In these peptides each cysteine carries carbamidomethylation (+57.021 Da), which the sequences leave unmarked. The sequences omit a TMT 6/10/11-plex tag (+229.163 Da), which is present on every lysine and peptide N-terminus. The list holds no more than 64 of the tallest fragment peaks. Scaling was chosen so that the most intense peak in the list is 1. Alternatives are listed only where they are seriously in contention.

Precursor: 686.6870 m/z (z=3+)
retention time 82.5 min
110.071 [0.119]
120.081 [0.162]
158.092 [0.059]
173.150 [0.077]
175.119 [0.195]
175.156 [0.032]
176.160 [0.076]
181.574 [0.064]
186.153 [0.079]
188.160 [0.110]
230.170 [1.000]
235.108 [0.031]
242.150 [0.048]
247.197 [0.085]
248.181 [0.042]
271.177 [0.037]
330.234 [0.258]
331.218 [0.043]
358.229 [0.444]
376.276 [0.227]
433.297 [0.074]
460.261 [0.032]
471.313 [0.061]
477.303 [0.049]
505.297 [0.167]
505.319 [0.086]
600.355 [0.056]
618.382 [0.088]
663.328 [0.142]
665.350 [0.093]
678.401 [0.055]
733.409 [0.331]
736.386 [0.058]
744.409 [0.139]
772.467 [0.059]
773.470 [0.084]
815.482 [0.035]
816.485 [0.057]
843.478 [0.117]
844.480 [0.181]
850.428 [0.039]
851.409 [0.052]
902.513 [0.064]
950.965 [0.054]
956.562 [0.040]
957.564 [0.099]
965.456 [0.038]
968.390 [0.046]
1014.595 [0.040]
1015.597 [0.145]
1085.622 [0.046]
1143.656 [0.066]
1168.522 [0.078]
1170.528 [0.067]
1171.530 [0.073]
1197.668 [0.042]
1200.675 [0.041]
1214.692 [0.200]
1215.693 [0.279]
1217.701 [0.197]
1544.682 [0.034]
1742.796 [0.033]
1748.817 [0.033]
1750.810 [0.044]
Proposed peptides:
  QFLDFGRDNACEK 0.99
Molecular formula: C84[13C]8H142N22[15N]2O27S | Explained intensity: 45% | Cleavages seen: 10 of 12 | Protein: [Pyruvate dehydrogenase (acetyl-transferring)] kinase isozyme 3, mitochondrial (Pdk3, Q922H2) | Observed mass: 2057.039 Da
Fragment matches:
120.081: imm(F)
230.170: whole tag
330.234: a1
358.229: b1
376.276: y1
477.303: a2
505.297: b2
505.319: y2
618.382: b3
663.328: y9++
665.350: y3
733.409: b4
736.386: y4
850.428: y5
965.456: y6
Likely interfering peptide: QLESGVLQIR, charge 2, m/z 686.41; its peaks: y1 175.119, b2 471.313, b3 600.355, b5 744.409, y7 772.467, b6 843.478, b7 956.562, y9 1014.595

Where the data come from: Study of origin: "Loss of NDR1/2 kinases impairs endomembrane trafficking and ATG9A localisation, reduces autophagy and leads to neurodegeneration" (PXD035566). Organism of origin: Mus musculus. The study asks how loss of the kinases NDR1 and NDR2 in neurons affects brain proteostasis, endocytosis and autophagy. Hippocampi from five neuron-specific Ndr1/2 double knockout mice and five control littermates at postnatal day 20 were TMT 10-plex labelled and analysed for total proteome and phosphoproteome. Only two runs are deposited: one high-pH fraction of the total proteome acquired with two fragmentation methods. The protein sample was treated with trypsin for digestion. Tandem mass spectra were obtained on Orbitrap Eclipse by means of HCD fragmentation.